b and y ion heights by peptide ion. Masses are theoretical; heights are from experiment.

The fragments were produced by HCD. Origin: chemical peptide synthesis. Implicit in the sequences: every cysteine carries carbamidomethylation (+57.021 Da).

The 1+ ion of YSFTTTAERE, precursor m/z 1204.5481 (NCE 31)
304.162	100	y2
398.171	15	b3
499.219	12	b4
504.241	34	y4
605.289	25	y5
701.314	10	b6
706.337	11	y6
1057.495	91	b9

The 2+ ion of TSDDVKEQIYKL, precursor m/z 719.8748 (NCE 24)
260.197	100	y2
419.141	25	b4
423.260	25	y3
625.835	50	y10++
1016.490	50	b9
1179.553	75	b10

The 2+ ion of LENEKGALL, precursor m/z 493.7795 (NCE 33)
132.102	94	y1
243.134	85	b2
245.186	25	y2
336.172	3	b6++
357.177	13	b3
371.690	5	b7++
486.219	10	b4
501.340	42	y5
630.382	17	y6
671.336	11	b6
742.373	100	b7
744.425	98	y7
855.457	47	b8
873.468	54	y8

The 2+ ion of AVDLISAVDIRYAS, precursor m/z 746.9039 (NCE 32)
171.113	29	b2
177.087	40	y2
286.140	100	b3
399.224	49	b4
496.251	9	y4
512.308	6	b5
599.340	17	b6
609.336	71	y5
724.362	20	y6
823.431	17	y7
894.468	89	y8
981.500	94	y9
1094.584	29	y10
1316.721	6	b12
1322.695	11	y12

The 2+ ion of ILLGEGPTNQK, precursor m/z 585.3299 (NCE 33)
147.113	4	y1
227.175	100	b2
275.171	5	y2
340.259	4	b3
387.193	2	y7++
389.214	10	y3
397.281	2	b4
415.704	1	y8++
472.246	9	y9++
490.262	3	y4
528.788	1	y10++
587.315	19	y5
644.336	52	y6
773.379	14	y7
830.400	81	y8
943.484	78	y9
1056.568	9	y10

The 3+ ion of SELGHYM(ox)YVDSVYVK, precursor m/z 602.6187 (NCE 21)
147.113	3	y1
217.082	42	b2
246.181	2	y2
330.166	4	b3
405.224	2	y7++
409.245	3	y3
417.676	7	b7++
486.755	2	y8++
499.208	11	b8++
508.313	2	y4
548.742	8	b9++
595.345	7	y5
606.255	4	b10++
641.805	2	y10++
649.772	1	b11++
710.372	44	y6
738.845	25	y12++
795.387	100	y13++
809.440	9	y7
834.345	6	b7
859.908	4	y14++
972.504	6	y8
997.408	10	b8

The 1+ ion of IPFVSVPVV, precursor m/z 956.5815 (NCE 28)
211.144	8	b2
217.155	1	y2
314.207	46	y3
358.213	23	b3
413.276	9	y4
457.281	41	b4
544.313	43	b5
643.381	100	b6
740.434	4	b7
839.503	11	b8
843.497	3	y8

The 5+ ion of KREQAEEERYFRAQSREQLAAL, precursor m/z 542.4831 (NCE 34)
132.102	100	y1
203.139	28	y2
414.246	2	b3
436.217	2	b7++
541.606	3	b12+++
565.285	2	b13+++
613.327	17	y15+++
656.341	5	y16+++
699.355	5	y17+++
723.035	3	y18+++
732.030	5	b17+++
742.384	3	b6
812.411	3	b19+++
836.090	7	b20+++
871.427	7	b7